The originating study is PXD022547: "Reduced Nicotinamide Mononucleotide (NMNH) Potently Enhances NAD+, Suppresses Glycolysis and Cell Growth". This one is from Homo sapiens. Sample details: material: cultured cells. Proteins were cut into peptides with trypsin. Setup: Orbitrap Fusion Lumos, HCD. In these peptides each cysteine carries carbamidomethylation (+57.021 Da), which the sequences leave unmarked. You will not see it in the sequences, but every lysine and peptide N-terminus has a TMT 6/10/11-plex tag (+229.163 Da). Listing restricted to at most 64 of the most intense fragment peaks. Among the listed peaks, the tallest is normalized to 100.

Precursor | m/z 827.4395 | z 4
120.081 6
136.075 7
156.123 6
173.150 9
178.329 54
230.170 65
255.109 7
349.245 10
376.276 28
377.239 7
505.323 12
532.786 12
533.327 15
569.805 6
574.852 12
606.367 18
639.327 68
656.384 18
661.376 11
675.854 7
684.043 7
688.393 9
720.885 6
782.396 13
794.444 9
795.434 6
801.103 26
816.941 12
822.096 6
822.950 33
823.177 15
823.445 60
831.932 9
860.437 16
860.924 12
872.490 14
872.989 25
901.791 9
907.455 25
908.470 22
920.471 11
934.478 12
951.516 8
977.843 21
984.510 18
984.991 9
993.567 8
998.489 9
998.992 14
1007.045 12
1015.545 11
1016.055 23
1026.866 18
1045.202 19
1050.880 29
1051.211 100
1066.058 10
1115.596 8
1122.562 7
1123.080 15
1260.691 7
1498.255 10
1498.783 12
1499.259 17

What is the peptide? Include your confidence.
{"FGVQMDRVDQSAVGFEYQGKTEK": 0.99}

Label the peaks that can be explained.
639.33 b9^2 | 230.17 whole tag | 823.45 y10^2 iso1 | 822.95 y10^2 | 376.28 y1 | 872.99 y11^2 iso1 | 907.46 b6 | 1016.06 y14^2 iso1 | 977.84 b22^3 | 656.38 y7^2 | 606.37 y3 | 860.44 b14^2 | 533.33 b3 | 823.18 prec-NH3^4 | 872.49 y11^2 | 998.99 b16^2 iso1 | 782.40 b12^2 | 574.85 y6^2 | 505.32 y2 | 1007.05 y14-NH3^2 | 661.38 b4 | 1015.55 y14^2 | 349.25 a1 | 794.44 y9^2 | 998.49 b16^2 | 831.93 b13^2 | 951.52 y13^2 | 136.08 imm(Y) | 377.24 b1 | 120.08 imm(F)

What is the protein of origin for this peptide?
Src substrate cortactin (CTTN, Q14247), residues 125 to 147.

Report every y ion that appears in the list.
y1, y2, y3, y6, y7, y9, y10, y11, y13 and y14.

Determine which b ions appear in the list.
b1, b3, b4, b6, b9, b12, b13, b14, b16 and b22.